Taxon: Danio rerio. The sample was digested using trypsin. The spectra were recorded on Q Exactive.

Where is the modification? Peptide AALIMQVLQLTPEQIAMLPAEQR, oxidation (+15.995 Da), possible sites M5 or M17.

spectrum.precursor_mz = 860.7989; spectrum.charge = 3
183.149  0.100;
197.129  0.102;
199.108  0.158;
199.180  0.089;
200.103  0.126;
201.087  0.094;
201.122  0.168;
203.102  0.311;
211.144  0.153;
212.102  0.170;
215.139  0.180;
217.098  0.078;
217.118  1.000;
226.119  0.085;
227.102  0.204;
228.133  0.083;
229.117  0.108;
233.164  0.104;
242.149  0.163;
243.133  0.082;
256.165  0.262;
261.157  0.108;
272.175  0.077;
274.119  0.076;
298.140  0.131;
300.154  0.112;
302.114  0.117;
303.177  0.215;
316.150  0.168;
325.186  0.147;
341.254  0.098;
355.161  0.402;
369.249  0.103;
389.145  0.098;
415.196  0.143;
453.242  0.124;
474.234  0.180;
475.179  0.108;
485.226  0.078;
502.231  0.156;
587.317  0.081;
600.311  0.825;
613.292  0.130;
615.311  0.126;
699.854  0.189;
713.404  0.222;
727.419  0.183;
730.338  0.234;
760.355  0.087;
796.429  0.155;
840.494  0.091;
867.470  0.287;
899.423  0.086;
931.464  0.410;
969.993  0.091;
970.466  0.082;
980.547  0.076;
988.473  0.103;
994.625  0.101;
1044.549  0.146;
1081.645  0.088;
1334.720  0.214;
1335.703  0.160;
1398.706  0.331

ion(s): y12++ at 699.854, y8 at 931.464 and y12 at 1398.706 | fits: M17 | does not fit: M5. The modification is on M17: AALIMQVLQLTPEQIAM(ox)LPAEQR.

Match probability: 0.99
Annotated peaks: 600.311 y5, 931.464 y8, 355.161 int. PEQ, 1398.706 y12, 867.470 y8-CH4SO, 256.165 b3, 303.177 y2, 699.854 y12++, 727.419 b7, 796.429 y7-CH4SO, 1044.549 y9, 415.196 y3-NH3, 298.140 int. PAE, 369.249 b4, 341.254 a4, 840.494 b8, 1081.645 b10, 980.547 y9-CH4SO